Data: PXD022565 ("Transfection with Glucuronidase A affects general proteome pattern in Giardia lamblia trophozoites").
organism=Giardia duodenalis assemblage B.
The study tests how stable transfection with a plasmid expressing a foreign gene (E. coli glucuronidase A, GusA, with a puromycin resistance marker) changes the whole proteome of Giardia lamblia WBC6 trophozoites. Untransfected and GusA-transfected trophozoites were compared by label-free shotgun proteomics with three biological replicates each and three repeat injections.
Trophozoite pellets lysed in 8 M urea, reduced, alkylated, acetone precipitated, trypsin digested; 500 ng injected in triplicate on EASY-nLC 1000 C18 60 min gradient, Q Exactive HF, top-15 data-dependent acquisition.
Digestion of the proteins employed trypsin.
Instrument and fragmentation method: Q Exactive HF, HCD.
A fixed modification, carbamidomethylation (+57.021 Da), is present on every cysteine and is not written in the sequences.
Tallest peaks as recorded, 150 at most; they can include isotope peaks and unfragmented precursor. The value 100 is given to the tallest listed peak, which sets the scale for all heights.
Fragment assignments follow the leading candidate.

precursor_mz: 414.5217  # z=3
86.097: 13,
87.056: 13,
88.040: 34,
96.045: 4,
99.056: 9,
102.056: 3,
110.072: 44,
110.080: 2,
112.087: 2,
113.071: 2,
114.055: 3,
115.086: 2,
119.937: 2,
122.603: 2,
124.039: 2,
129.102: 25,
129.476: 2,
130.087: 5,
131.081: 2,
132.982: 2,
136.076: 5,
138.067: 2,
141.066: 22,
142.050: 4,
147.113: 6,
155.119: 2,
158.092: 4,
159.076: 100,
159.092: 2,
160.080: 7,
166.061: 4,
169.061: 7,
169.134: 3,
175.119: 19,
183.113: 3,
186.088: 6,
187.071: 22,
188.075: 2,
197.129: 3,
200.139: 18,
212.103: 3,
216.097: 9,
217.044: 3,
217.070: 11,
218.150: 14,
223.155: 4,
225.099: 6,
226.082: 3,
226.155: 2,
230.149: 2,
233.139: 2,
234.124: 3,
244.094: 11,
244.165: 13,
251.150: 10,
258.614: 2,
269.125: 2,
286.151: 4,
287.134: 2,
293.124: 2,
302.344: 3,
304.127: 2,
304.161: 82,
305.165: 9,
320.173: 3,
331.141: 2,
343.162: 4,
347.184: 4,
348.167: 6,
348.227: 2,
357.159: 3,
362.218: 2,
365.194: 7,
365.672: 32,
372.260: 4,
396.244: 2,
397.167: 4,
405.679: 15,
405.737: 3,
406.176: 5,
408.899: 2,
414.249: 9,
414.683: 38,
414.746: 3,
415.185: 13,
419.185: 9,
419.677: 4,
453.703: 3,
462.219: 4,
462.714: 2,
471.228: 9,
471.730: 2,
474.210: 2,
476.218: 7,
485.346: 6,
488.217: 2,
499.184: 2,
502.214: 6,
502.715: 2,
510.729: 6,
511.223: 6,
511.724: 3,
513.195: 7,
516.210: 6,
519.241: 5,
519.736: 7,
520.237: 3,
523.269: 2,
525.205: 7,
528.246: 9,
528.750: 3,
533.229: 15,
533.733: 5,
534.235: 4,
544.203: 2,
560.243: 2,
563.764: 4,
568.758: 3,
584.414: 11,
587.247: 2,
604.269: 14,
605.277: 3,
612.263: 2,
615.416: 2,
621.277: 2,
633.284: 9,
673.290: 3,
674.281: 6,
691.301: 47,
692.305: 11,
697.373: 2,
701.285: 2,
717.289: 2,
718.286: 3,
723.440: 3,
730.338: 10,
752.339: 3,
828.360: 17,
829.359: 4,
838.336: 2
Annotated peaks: [(175.119, "y1 +R"), (304.161, "y2 +E"), (419.185, "y3 +D"), (533.229, "y4 +N"), (604.269, "y5 +A"), (691.301, "y6 +S"), (828.360, "y7 +H"), (471.228, "y8^2 +L"), (528.246, "y9^2 +N"), (563.764, "y10^2 +A"), (187.071, "b2 +DA"), (158.092, "y1-NH3"), (286.151, "y2-H2O"), (287.134, "y2-NH3"), (516.210, "y4-NH3"), (587.247, "y5-NH3"), (673.290, "y6-H2O"), (674.281, "y6-NH3"), (405.679, "y7-H2O^2"), (462.219, "y8-H2O^2"), (462.714, "y8-NH3^2"), (519.241, "y9-H2O^2"), (519.736, "y9-NH3^2"), (169.061, "b2-H2O"), (397.167, "b4-NH3"), (88.040, "a1"), (159.076, "a2"), (621.277, "prec^2"), (186.088, "internal AN"), (223.155, "internal LH-CO"), (225.099, "internal HS"), (251.150, "internal LH"), (365.194, "internal NLH"), (86.097, "imm. L/I"), (87.056, "imm. N"), (102.056, "imm. E"), (110.072, "imm. H"), (112.087, "imm. R-NH3"), (160.080, "a2 iso1"), (188.075, "b2 iso1"), (305.165, "y2 iso1"), (471.730, "y8^2 iso1"), (520.237, "y9-NH3^2 iso1"), (528.750, "y9^2 iso1"), (534.235, "y4 iso1"), (605.277, "y5 iso1"), (692.305, "y6 iso1"), (829.359, "y7 iso1")]
Putative peptide: DANLHSANDER - firm, 99%
Monoisotopic mass: 1240.5432 Da
Mass error: +0.0 ppm
Explained intensity: 55%
Bonds covered: 10 of 10
Neutral mass: 1240.543 Da